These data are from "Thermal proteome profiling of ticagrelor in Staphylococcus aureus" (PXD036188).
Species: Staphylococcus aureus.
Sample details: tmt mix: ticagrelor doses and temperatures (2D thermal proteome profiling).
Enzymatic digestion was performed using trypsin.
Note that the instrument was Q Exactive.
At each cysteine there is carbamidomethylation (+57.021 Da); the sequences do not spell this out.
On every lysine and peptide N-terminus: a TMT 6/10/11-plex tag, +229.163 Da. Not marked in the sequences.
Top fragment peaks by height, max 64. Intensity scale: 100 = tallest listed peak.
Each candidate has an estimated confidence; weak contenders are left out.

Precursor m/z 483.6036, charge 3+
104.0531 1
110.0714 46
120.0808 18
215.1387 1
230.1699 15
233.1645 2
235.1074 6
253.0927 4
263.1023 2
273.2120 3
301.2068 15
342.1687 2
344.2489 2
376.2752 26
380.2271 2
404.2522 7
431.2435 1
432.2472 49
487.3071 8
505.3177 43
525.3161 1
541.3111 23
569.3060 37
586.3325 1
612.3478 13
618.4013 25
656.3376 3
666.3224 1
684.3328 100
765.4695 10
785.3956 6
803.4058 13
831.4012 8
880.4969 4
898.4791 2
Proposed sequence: AMHDFLEK (prob. 0.99)
Chemical formula: C60[13C]8H107N13[15N]2O17S
Mass error: -0.7 ppm
Matched intensity: 93%
Bonds covered: 7 of 7
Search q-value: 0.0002
Species: Staphylococcus aureus
Measured neutral mass: 1447.789 Da
Residues the ladder does not order: none
Peak labels:
ion	m/z
M immonium	104.0531
H immonium	110.0714
F immonium	120.0808
intact tag	230.1699
int DF-28	235.1074
int HD	253.0927
int DF	263.1023
a1	273.2120
b1	301.2068
y1	376.2752
a2	404.2522
b2	432.2472
y2-18	487.3071
y2	505.3177
a3	541.3111
b3	569.3060
y3	618.4013
a4	656.3376
b4-18	666.3224
b4	684.3328
y4	765.4695
a5	803.4058
b5	831.4012
y5	880.4969